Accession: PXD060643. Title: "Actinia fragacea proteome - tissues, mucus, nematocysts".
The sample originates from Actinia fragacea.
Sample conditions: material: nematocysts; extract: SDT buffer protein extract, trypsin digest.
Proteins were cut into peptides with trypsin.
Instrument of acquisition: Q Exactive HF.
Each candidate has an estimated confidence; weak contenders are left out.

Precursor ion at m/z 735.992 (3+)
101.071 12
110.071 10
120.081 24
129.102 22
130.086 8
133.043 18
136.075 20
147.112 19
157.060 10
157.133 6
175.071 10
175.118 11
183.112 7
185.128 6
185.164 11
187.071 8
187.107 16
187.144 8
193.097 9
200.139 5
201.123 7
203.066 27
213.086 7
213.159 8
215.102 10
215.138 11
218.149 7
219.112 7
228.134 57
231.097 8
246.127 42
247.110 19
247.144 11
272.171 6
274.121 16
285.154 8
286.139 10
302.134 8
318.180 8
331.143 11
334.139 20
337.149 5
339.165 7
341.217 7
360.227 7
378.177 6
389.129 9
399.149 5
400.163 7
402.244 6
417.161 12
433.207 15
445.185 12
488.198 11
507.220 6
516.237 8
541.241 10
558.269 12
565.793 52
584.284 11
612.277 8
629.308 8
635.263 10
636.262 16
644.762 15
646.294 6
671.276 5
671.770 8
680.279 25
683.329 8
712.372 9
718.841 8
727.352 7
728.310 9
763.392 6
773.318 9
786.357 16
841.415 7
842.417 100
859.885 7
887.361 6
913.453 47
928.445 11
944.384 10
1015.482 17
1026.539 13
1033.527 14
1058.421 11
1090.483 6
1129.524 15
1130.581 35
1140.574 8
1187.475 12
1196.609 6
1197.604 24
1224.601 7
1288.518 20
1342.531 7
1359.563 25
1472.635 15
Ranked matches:
- SDVDAFVIATENGNHEEC[Carbamidomethyl]AK: 99%
PTMs: carbamidomethylation on C18
Elemental formula: C91H140N26O36S
Monoisotopic mass: 2204.9644 Da
Intensity explained: 37%
Bond coverage: 18 of 19
Protein match: Biliverdin reductase A-like (LOC116290024, A0A6P8HCP8)
Observed mass: 2204.954 Da
Peak identities:
203.066,b2
680.279,y12^2
1359.563,y12
120.081,imm(F)
129.102,y1-18
334.139,int. DAF
1288.518,y11
147.112,y1
133.043,imm(C(cam))
786.357,y14^2
636.262,y5
433.207,int. VDAF
644.762,y11^2
1472.635,y13
417.161,b4
1187.475,y10
1058.421,y9
488.198,b5
635.263,b6
286.139,int. VDA
175.071,a2
110.071,imm(H)
944.384,y8
728.310,y13-17^2
773.318,y6
130.086,y1-17
302.134,b3
318.180,int. AFV
671.770,y12-17^2
1342.531,y12-17
201.123,y2-17
859.885,y15^2
218.149,y2
360.227,int. FVI
378.177,y3
507.220,y4
887.361,y7
399.149,b4-18
200.139,y2-18
671.276,y12-18^2